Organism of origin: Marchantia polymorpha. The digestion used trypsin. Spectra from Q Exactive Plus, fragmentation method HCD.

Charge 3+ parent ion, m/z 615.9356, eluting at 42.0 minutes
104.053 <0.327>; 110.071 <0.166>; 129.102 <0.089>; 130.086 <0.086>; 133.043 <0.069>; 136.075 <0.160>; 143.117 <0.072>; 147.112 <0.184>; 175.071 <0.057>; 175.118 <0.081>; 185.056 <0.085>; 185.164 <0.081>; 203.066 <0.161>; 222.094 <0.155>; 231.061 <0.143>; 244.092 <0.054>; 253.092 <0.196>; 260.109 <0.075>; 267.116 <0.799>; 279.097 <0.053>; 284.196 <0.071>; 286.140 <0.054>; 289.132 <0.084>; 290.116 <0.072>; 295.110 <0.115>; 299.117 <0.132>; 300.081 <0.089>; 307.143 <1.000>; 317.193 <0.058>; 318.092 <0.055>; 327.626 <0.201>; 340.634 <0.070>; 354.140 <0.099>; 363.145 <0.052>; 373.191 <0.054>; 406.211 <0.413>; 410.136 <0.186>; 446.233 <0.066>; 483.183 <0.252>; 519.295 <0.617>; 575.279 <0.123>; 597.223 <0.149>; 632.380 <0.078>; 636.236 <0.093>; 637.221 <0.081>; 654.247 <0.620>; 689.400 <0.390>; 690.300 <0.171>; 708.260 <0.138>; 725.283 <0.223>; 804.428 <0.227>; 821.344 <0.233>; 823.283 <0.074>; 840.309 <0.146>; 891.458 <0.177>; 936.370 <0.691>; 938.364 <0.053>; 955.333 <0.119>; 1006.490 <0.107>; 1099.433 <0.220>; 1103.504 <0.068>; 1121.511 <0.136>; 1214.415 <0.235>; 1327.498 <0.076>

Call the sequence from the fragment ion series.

From precursor m/z 615.9356 and charge 3+, the neutral mass comes to 1844.785 Da.

y fragments, read from the C-terminus, starting with one water and one proton (19.018):
y1 147.112: +128.094 = K
y2 307.143: +160.031 = C(+57.02)
y3 406.211: +99.068 = V
y4 519.295: +113.084 = L/I
y5 632.380: +113.085 = L/I
y6 689.400: +57.020 = G
y7 804.428: +115.028 = D
y8 891.458: +87.030 = S
y9 1006.490: +115.032 = D
y10 1121.511: +115.021 = D
Step from the last y ion to MH+: 724.28 = residues left unassigned

The b series goes from the N-terminus, and its starting value is a proton (1.007):
b2 253.092: +252.085 = tentatively D + H, order unknown
b3 354.140: +101.048 = T
b4 483.183: +129.043 = E
b5 597.223: +114.040 = N
b6 654.247: +57.024 = G
b7 725.283: +71.036 = A
b8 840.309: +115.026 = D
b9 955.333: +115.024 = D
b(n) 1214.415: +259.082 = tentatively C(+57.02) + V, or M + Q, order unknown
b(n) 1327.498: +113.083 = L/I

These singly charged ions give only part of the sequence: [252.085]TENGADDSDGLLVC(cam)K. L = Leu or Ile.

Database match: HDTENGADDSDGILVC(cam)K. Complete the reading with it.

252.085 Da is HD, whose residues add up to 252.086.
The peptide's calculated mass is 1844.785 Da.

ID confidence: confident, 99%
Explained peaks: {"y1": 147.112, "y2": 307.143, "y3": 406.211, "y4": 519.295, "y5": 632.380, "y6": 689.400, "y7": 804.428, "y8": 891.458, "y8(2+)": 446.233, "y9": 1006.490, "y10": 1121.511, "b2": 253.092, "b3": 354.140, "b4": 483.183, "b5": 597.223, "b5(2+)": 299.117, "b6": 654.247, "b6(2+)": 327.626, "b7": 725.283, "b7(2+)": 363.145, "b8": 840.309, "b9": 955.333, "b12": 1214.415, "b13": 1327.498, "y1-18": 129.102, "y1-17": 130.086, "y2-18": 289.132, "y2-17": 290.116, "y10-18": 1103.504, "b6-18": 636.236, "b6-17": 637.221, "b7-17": 708.260, "b8-17": 823.283, "int DS-28": 175.071, "int DS-18": 185.056, "int DS": 203.066, "int DD": 231.061, "int EN": 244.092, "int GIL": 284.196, "int DGI": 286.140, "int DDS-18": 300.081, "int DDS": 318.092, "int LVC(cam)": 373.191, "imm H": 110.071, "imm C(cam)": 133.043}